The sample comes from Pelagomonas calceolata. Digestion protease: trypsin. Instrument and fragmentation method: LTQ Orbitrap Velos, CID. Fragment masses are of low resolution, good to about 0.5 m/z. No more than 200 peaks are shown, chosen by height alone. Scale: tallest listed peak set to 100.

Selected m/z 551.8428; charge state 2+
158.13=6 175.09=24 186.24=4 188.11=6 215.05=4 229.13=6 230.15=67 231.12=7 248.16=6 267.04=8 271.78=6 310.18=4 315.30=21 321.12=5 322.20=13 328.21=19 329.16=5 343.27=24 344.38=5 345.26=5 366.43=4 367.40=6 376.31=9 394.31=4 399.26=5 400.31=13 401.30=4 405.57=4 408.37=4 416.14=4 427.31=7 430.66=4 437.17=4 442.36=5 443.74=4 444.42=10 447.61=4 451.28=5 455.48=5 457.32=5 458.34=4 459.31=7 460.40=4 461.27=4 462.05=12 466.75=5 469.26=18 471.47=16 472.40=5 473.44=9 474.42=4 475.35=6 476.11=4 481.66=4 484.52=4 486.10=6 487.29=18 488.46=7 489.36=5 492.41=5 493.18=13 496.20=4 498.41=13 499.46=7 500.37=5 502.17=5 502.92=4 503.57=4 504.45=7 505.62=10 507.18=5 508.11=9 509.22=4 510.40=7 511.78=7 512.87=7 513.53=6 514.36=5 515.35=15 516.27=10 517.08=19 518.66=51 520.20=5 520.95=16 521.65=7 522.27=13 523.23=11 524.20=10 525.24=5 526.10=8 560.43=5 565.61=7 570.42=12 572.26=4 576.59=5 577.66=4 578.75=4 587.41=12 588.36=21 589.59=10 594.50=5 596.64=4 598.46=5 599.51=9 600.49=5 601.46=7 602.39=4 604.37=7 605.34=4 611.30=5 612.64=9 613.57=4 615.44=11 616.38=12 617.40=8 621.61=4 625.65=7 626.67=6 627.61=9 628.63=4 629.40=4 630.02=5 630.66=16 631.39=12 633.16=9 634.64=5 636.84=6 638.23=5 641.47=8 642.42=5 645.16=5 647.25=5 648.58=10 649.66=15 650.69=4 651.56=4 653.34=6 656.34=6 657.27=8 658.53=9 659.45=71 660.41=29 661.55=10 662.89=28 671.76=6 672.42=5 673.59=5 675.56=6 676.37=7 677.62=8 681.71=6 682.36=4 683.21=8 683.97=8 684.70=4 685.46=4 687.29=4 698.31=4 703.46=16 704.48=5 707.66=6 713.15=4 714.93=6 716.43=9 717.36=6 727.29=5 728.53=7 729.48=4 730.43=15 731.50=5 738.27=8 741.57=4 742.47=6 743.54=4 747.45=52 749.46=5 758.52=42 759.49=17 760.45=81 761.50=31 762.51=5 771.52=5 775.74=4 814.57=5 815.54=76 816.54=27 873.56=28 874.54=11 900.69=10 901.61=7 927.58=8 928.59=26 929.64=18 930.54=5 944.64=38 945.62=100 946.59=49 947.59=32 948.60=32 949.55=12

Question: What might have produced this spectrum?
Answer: (tmt)-LGSTAVGIR, 0.99

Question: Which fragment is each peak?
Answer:
- 175.09: y1
- 345.26: y3
- 444.42: y4
- 515.35: y5
- 616.38: y6
- 703.46: y7
- 760.45: y8
- 343.27: b1
- 400.31: b2
- 487.29: b3
- 588.36: b4
- 659.45: b5
- 758.52: b6
- 815.54: b7
- 928.59: b8
- 328.21: y3-17
- 742.47: y8-18
- 469.26: b3-18
- 570.42: b4-18
- 641.47: b5-18
- 315.30: a1
- 459.31: a3
- 401.30: b2 iso1
- 488.46: b3 iso1
- 660.41: b5 iso1
- 704.48: y7 iso1
- 759.49: b6 iso1
- 761.50: y8 iso1
- 816.54: b7 iso1
- 929.64: b8 iso1

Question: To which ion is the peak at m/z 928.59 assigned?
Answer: m/z 928.59: b8, the first 8 residues (LGSTAVGI), charge 1+.

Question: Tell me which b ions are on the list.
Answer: b1, b2, b3, b4, b5, b6, b7 and b8.

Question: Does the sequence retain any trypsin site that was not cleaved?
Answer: No.

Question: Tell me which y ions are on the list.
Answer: y1, y3, y4, y5, y6, y7 and y8.